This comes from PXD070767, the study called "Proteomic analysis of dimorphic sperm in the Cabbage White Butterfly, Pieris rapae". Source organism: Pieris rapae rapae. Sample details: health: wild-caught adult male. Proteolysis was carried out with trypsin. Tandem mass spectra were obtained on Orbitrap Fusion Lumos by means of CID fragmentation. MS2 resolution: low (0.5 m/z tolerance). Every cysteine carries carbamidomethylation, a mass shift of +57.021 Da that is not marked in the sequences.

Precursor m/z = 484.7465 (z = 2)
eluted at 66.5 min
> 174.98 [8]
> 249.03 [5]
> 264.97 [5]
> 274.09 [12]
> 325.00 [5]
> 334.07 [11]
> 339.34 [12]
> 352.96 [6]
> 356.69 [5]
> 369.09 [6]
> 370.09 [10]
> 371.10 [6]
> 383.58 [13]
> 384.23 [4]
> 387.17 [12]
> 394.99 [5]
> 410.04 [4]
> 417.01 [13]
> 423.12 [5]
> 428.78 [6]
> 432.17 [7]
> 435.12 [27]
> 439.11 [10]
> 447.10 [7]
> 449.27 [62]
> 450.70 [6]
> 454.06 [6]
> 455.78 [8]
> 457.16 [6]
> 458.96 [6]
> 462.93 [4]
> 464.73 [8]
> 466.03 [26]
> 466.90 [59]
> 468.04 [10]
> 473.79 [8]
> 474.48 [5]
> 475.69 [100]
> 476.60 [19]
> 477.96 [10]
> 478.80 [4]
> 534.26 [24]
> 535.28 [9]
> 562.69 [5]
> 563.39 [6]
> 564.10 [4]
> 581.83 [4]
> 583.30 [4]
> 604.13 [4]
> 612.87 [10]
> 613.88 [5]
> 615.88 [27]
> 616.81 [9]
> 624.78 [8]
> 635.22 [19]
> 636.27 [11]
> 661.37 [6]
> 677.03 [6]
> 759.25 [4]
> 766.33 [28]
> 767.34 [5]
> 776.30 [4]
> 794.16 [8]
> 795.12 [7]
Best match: SDMTFLVR [0.99]
Mods: none
Chemical formula: C42H69N11O13S
Calculated mass: 967.4797 Da
Precursor error: -1.3 ppm
Backbone bonds with an ion: 5 of 7
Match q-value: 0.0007
Observed mass: 967.478 Da
Order taken from the database: S1-D2, V7-R8
Peak annotations: a2 or y1 (174.98); y2 (274.09); b3 (334.07); y3-NH3 (370.09); y6++ (383.58); y3 (387.17); b4-H2O (417.01); b4 (435.12); precursor-H2O++ (475.69); y4 (534.26); y4 iso1 (535.28); b5-H2O (564.10); y5 (635.22); y6 (766.33); y6 iso1 (767.34); b7-H2O (776.30)